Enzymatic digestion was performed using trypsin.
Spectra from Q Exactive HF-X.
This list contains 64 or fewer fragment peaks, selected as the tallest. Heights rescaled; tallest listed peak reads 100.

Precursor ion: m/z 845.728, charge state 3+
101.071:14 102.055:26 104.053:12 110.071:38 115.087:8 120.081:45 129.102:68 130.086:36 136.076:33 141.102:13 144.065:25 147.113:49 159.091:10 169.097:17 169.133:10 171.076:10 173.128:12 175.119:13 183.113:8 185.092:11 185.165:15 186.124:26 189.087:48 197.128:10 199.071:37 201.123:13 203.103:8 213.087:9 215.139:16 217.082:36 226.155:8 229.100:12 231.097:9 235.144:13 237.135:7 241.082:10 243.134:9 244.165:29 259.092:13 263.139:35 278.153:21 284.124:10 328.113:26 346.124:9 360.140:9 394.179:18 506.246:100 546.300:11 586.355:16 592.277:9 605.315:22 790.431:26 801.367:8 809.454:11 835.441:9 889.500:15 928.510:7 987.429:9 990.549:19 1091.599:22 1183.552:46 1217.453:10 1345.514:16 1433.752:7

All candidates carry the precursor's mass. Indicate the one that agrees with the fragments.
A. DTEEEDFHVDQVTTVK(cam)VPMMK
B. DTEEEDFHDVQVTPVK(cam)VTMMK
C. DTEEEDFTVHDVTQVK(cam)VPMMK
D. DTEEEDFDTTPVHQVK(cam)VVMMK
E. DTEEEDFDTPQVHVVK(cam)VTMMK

Choice A, DTEEEDFHVDQVTTVK(cam)VPMMK.

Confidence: probable
Annotation: 101.071 immonium Q; 102.055 immonium E; 104.053 immonium M; 110.071 immonium H; 120.081 immonium F; 129.102 y(1)-H2O; 130.086 y(1)-NH3; 147.113 y(1); 169.133 int(VP-CO); 173.128 int(VT-CO); 183.113 int(VT-H2O); 185.092 int(TT-H2O); 189.087 a(2); 197.128 int(VP); 199.071 b(2)-H2O; 201.123 int(VT); 203.103 int(TT); 213.087 int(TE-H2O); 217.082 b(2); 229.100 int(PM); 231.097 int(TE); 237.135 int(HV); 241.082 int(EE-H2O); 259.092 int(EE); 278.153 y(2); 328.113 b(3)-H2O; 346.124 b(3); 360.140 int(TEE); 506.246 y(4); 546.300 y(9)^2+; 605.315 y(5); 790.431 y(6); 835.441 y(14)^2+; 889.500 y(7); 990.549 y(8); 1091.599 y(9); 1217.453 b(10); 1345.514 b(11); 1433.752 y(12)